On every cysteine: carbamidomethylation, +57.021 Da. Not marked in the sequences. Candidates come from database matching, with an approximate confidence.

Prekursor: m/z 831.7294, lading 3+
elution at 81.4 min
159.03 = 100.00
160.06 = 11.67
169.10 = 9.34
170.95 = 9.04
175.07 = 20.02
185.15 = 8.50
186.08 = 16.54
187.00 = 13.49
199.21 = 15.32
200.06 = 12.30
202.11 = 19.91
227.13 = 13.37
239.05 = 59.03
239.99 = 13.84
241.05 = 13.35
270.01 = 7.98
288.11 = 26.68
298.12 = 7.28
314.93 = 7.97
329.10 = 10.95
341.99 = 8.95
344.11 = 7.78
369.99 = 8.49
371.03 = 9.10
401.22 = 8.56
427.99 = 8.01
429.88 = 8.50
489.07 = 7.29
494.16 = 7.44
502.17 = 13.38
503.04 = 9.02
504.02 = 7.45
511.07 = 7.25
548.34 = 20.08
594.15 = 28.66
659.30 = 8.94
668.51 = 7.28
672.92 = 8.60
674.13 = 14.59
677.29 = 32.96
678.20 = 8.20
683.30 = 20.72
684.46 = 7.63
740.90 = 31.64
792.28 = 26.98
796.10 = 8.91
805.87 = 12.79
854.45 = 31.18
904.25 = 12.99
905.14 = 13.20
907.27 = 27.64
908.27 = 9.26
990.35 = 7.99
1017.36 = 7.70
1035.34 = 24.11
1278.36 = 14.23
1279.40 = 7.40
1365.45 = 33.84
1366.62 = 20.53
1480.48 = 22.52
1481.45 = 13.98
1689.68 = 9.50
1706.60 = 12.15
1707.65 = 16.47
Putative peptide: ANWSNITPEN(deam)SNEKDDEFIIR
Confidence: fair
Also possible: ANWSNITPENSN(deam)EKDDEFIIR - speculative
Protein: Uncharacterized protein ORF70 (ORF70, F1D192) | Protein positions: 2-22
Peak assignments for the first candidate:
159.03 = 100.00 imm W
160.06 = 11.67 n/a
169.10 = 9.34 n/a
170.95 = 9.04 n/a
175.07 = 20.02 y1
185.15 = 8.50 n/a
186.08 = 16.54 b2
187.00 = 13.49 n/a
199.21 = 15.32 n/a
200.06 = 12.30 n/a
202.11 = 19.91 n/a
227.13 = 13.37 n/a
239.05 = 59.03 n/a
239.99 = 13.84 n/a
241.05 = 13.35 n/a
270.01 = 7.98 y2-H2O
288.11 = 26.68 y2
298.12 = 7.28 n/a
314.93 = 7.97 n/a
329.10 = 10.95 n/a
341.99 = 8.95 n/a
344.11 = 7.78 a3
369.99 = 8.49 n/a
371.03 = 9.10 n/a
401.22 = 8.56 y3
427.99 = 8.01 n/a
429.88 = 8.50 n/a
489.07 = 7.29 n/a
494.16 = 7.44 y12 3+
502.17 = 13.38 n/a
503.04 = 9.02 n/a
504.02 = 7.45 n/a
511.07 = 7.25 n/a
548.34 = 20.08 y4
594.15 = 28.66 n/a
659.30 = 8.94 y5-H2O
668.51 = 7.28 n/a
672.92 = 8.60 n/a
674.13 = 14.59 n/a
677.29 = 32.96 y5
678.20 = 8.20 y5 M+1
683.30 = 20.72 y11 2+
684.46 = 7.63 n/a
740.90 = 31.64 y12 2+
792.28 = 26.98 y6
796.10 = 8.91 n/a
805.87 = 12.79 y13 2+
854.45 = 31.18 n/a
904.25 = 12.99 y15 2+
905.14 = 13.20 n/a
907.27 = 27.64 y7
908.27 = 9.26 y7 M+1
990.35 = 7.99 n/a
1017.36 = 7.70 y8-H2O
1035.34 = 24.11 y8
1278.36 = 14.23 y10
1279.40 = 7.40 y10 M+1
1365.45 = 33.84 y11
1366.62 = 20.53 y11 M+1
1480.48 = 22.52 y12
1481.45 = 13.98 y12 M+1
1689.68 = 9.50 n/a
1706.60 = 12.15 y14
1707.65 = 16.47 n/a

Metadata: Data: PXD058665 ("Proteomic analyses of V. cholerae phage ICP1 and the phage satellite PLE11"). Species in the dataset: Vibrio cholerae O1 biovar El Tor str. N16961 and Vibrio phage ICP1_2006_E. Recorded for this sample: strain: ICP1_2006_Dha_E deltaCRISPR deltacas2-3; material: purified ICP1 virions; genotype: PLE-negative host; treatment: infection with ICP1_2006_Dha_E deltaCRISPR deltacas2-3 at MOI 2.5. The digesting enzyme was trypsin. For these measurements the instrument was Orbitrap Fusion Lumos and fragmentation was done by HCD. Fragment tolerance: 0.5 m/z.